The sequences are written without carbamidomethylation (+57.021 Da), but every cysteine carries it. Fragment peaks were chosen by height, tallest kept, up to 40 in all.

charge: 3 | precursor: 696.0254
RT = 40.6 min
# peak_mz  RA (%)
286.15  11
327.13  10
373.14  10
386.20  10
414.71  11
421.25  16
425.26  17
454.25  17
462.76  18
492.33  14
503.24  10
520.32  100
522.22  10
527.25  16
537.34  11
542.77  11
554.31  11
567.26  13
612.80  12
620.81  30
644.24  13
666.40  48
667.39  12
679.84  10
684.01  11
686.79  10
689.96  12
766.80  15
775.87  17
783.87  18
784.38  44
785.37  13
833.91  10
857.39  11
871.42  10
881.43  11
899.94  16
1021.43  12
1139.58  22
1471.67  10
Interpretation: HGLLVPNN(deam)TTDQELQHIR
P(correct): 55%
Next best: HGLLVPN(deam)NTTDQELQHIR - 30%
The fragments leave the site open.
Protein: Eukaryotic translation initiation factor 6 (EIF6, P56537)
Position in protein: 68-85
Taxon: Homo sapiens
Precursor neutral mass: 2085.054 Da
Labelled peaks, taking the likeliest candidate: internal-PNN(deam) at 327.13, b8-H2O(2+) at 414.71, b4 at 421.25, y3 at 425.26, a5 at 492.33, b5 at 520.32, y10(2+) at 620.81, y5 at 666.40, y13(2+) at 783.87, y15-NH3(2+) at 881.43, b16(2+) at 899.94, y9 at 1139.58

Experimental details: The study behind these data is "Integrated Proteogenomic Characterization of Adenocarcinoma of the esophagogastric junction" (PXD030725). This one is from Homo sapiens. The sample: material: esophagogastric junction tissue. Proteins were proteolysed with trypsin. The measurements were made on autoflex.